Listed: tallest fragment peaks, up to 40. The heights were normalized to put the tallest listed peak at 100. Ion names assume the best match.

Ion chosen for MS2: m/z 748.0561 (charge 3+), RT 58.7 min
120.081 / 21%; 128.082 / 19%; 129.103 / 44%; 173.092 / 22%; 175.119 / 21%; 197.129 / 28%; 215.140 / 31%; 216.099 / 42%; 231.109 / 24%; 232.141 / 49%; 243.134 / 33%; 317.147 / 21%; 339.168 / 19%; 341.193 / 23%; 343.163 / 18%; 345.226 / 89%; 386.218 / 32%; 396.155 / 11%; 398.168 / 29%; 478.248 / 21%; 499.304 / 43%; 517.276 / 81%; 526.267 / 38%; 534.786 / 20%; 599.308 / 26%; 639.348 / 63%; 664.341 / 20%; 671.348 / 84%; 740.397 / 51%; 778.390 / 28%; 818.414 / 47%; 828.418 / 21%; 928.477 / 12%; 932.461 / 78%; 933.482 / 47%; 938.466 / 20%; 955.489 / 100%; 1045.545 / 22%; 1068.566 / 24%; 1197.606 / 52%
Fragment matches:
173.09  y2
386.22  y4
499.30  y5
671.35  y7
818.41  y8
932.46  y9
1045.55  y10
526.27  b5
639.35  b6
740.40  b7
955.49  b9
478.25  b9(2+)
1068.57  b10
534.79  b10(2+)
1197.61  b11
599.31  b11(2+)
938.47  b9-NH3
197.13  int. IT-H2O
215.14  int. IT
216.10  int. SQ
243.13  int. LE
317.15  int. TSQ
343.16  int. NDI
398.17  int. PAND
120.08  imm(F)
Possible identities:
1. KPANDITSQLEINFGDLGRPG - 0.99
Formula: C97H156N28O33
Mass error: +3.3 ppm
Bonds covered: 12 of 20
From protein: SERPINE1 mRNA-binding protein 1 (SERBP1, Q8NC51)
Protein positions: 346-366
Order taken from the database: K1-D5, S8-Q9, G15-D16, G18-R19, P20-G21

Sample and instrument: The sample originates from Homo sapiens. Fragmentation was carried out by HCD.